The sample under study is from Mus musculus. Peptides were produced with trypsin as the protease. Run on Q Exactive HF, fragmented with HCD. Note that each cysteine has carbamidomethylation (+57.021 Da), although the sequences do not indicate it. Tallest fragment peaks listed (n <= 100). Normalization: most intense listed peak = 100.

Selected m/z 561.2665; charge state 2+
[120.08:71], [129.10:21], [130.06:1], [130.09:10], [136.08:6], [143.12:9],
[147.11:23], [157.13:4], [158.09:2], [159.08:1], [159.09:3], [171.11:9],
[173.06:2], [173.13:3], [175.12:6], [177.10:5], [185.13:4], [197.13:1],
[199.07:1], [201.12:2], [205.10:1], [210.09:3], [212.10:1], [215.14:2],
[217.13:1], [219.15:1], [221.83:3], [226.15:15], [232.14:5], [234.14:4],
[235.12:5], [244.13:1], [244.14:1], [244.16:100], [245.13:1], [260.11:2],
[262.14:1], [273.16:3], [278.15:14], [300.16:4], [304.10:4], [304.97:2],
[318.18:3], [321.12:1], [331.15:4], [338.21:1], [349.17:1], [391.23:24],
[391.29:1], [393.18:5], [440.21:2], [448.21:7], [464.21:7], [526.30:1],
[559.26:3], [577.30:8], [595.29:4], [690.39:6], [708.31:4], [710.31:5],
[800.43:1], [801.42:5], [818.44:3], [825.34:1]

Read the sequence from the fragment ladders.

The precursor at m/z 561.2665 with charge 2+ has a neutral mass of 1120.518 Da.

The y ladder begins at 19.018 (water plus a proton) and is read from the C-terminus:
y1 147.11: +128.09 = K
y2 278.15: +131.04 = M
y3 393.18: +115.03 = D
y4 464.21: +71.03 = A
y5 577.30: +113.09 = L/I
y6 690.39: +113.09 = L/I
y7 818.44: +128.05 = Q
Subtracting the last y ion from MH+: 303.09 = a gap, left open

Reading the b ions from the N-terminus, with a proton (1.007) as the start:
b2 173.06: +172.05 = possibly D + G
b3 304.10: +131.04 = M

The steps fix <172.05>MQLLADMK, where a mass stands for residues that they leave open. Mass does not tell L from I, so L stands for either.

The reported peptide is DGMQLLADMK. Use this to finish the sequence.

The gap of 172.05 is DG, calculated 172.048.
Whole peptide: calculated 1120.526 Da, measured 1120.518.

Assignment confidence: 99%
Peak assignments:
129.10,y1-H2O
130.09,y1-NH3
147.11,y1
173.06,b2
278.15,y2
304.10,b3
393.18,y3
464.21,y4
577.30,y5
690.39,y6
800.43,y7-H2O
801.42,y7-NH3
818.44,y7
Apparently also in the isolation window: HPNLDMFDDFSEGR, charge 3, m/z 560.57; its peaks: y1 175.12, y2 232.14, b2 235.12, y4 448.21, y5 595.29, b6 708.31, y6 710.31